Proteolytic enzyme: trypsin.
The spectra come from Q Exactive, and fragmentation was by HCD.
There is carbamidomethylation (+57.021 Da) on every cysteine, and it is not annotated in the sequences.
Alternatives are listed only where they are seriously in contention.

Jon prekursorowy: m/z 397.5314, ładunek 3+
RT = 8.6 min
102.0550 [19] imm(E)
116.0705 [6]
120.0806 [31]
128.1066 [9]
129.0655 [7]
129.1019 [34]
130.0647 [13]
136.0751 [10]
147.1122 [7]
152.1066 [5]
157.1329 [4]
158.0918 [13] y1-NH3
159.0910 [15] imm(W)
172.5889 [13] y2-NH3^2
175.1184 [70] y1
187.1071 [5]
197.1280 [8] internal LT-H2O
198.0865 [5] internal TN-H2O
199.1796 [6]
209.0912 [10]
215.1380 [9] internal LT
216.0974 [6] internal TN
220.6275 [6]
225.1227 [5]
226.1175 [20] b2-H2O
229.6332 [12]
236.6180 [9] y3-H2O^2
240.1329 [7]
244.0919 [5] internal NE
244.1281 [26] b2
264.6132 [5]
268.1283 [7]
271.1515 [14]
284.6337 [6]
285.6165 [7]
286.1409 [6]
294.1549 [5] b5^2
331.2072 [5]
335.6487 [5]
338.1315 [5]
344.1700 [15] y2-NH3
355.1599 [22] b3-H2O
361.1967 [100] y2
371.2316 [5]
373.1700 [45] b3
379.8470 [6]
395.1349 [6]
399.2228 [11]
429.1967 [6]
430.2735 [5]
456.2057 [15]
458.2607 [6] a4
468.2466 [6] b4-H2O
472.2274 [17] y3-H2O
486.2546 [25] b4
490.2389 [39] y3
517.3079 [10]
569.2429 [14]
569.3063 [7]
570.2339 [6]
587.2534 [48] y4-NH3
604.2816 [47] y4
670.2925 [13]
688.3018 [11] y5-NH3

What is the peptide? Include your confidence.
{"DKELTNEWR": "99%"}

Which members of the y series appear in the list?
y1, y2, y3 and y4.